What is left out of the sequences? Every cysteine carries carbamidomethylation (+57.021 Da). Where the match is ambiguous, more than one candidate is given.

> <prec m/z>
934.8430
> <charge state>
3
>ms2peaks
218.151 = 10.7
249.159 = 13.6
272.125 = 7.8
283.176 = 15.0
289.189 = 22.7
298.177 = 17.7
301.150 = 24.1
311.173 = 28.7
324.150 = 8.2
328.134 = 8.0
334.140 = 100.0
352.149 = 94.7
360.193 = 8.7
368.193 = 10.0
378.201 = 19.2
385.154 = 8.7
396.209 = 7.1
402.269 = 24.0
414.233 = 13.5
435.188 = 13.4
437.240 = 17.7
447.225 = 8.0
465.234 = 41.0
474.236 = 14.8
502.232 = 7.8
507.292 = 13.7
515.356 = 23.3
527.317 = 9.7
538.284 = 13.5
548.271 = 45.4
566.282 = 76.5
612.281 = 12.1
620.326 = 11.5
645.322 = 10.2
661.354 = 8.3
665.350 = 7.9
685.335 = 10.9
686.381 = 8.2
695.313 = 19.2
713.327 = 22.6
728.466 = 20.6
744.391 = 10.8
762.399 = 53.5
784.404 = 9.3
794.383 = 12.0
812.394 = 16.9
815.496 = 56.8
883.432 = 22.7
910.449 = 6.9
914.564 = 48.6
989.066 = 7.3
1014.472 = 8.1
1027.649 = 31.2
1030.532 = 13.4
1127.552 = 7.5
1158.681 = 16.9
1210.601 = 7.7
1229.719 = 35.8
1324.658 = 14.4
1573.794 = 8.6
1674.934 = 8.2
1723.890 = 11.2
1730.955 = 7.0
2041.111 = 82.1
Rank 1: TSYITPVPGGVGPM[Oxidation]TVAMLVSNVLLAAK
Confidence: strong, 95%
Molecular formula: C126H212N30O37S2; Theoretical neutral mass: 2801.5071 Da; Mass error: +0.0 ppm; Backbone bonds with an ion: 15 of 27; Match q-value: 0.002; Organism: Saccharomyces cerevisiae; Stretches of unproven order: T1-Y3, P6-V7, P8-V11, G12-V16, N22-V23, A27-K28
Fragment ions:
y2: 218.15
y3: 289.19
int(TPV): 298.18
int(VSN): 301.15
int(VPGG): 311.17
a3: 324.15
b3-18: 334.14
b3: 352.15
int(YIT-18): 360.19
int(PGGVG): 368.19
int(YIT): 378.20
y4: 402.27
int(LVSN): 414.23
a4: 437.24
b4-18: 447.23
b4: 465.23
int(PVPGGV): 507.29
y5: 515.36
a5: 538.28
b5-18: 548.27
b5: 566.28
b6-18: 645.32
y7: 728.47
b7-18: 744.39
b7: 762.40
y8: 815.50
y9: 914.56
y10: 1027.65
y11: 1158.68
y12: 1229.72
b16: 1573.79
y17: 1730.96
y21: 2041.11

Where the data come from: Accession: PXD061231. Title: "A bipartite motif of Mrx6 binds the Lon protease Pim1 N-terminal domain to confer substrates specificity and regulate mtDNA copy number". The sample derives from Saccharomyces cerevisiae. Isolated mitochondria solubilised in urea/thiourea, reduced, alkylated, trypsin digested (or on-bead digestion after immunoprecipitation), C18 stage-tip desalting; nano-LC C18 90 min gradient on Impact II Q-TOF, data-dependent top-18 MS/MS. Recorded for this sample: material: mitochondria. Proteolytic enzyme: trypsin. MS used: impact II. Fragment peaks have been charge-reduced to 1+ wherever their charge could be determined.